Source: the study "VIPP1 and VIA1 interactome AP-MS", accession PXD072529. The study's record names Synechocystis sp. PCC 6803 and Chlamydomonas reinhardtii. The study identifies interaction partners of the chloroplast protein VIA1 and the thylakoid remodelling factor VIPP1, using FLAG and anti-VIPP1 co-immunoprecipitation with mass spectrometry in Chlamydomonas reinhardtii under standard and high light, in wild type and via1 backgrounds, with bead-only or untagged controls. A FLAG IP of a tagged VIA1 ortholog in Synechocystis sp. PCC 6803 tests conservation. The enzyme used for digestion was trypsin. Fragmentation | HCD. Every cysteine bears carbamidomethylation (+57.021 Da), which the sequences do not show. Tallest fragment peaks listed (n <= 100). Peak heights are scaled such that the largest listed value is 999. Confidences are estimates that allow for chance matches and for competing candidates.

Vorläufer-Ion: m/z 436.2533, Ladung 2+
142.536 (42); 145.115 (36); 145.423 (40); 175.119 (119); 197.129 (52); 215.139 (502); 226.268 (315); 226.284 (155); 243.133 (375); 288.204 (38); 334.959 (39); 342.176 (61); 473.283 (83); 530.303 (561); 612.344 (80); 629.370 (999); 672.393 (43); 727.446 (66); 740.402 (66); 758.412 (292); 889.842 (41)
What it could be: {"LEVGGQLR": 0.99}
Modifications: none | Molecular formula: C37H66N12O12 | Theoretical neutral mass: 870.4923 Da | Precursor mass error: -0.3 ppm | Explained intensity: 79% | Source protein: Uncharacterized protein (CHLRE_09g406550v5, A0A2K3DFA9) | Species: Chlamydomonas reinhardtii | Neutral mass: 870.492 Da
What each peak is: y1 (175.119); a2 (215.139); b2 (243.133); y2 (288.204); int(VGGQ) (342.176); y4 (473.283); y5 (530.303); y6-NH3 (612.344); y6 (629.370); y7-H2O (740.402); y7 (758.412)